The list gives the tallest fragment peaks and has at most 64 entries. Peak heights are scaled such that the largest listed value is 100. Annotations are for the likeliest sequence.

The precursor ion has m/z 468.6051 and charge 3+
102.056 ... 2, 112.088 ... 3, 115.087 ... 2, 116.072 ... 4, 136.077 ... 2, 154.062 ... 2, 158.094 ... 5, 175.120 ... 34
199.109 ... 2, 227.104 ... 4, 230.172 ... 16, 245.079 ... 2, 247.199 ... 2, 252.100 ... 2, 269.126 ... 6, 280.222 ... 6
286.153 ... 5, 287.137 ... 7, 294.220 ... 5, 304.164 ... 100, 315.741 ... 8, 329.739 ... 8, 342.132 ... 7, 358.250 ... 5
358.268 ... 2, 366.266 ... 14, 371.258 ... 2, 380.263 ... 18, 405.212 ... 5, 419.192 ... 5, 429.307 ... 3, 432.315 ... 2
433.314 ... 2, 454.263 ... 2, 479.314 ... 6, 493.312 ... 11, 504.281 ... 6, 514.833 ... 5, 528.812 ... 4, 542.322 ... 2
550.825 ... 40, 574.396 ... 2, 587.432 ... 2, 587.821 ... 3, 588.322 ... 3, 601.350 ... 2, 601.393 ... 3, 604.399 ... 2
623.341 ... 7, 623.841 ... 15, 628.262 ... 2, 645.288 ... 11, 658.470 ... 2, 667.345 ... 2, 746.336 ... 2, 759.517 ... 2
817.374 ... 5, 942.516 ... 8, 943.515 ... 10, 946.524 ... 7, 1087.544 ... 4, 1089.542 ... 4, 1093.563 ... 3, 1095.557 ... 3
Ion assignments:
y1	175.12
y2	304.16
y3	419.19
y5	645.29
y6	746.34
y7	817.37
b1	587.43
b1^2	294.22
b2	658.47
b2^2	329.74
b3	759.52
b3^2	380.26
b5^2	493.31
b6^2	550.83
y1-17	158.09
y2-18	286.15
y2-17	287.14
y5-17	628.26
b3-18^2	371.26
int(TP)	199.11
int(PE)	227.10
int(ED)	245.08
int(PED)	342.13
imm E	102.06
imm R-17	112.09
tag ion	230.17
Top hit: [+229.1629]-K[+229.1629]ATPEDER, 0.99
Precursor mass error: +8.0 ppm | Cleavages seen: 6 of 7 | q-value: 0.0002 | Protein match: PSP1 domain protein (Dhaf_0062, B8FY26) | Location: 66-73 | Species: Desulfitobacterium hafniense | Residues the ladder does not order: P4-E5

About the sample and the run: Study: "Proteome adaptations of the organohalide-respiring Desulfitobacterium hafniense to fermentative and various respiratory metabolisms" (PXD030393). Sample source (organism): Desulfitobacterium hafniense DCB-2. The sample: strain: DCB-2; material: cells; extract: OFF-Gel peptide fraction; fraction: 01. The enzyme used for digestion was trypsin. Measured on Orbitrap Fusion Lumos (HCD).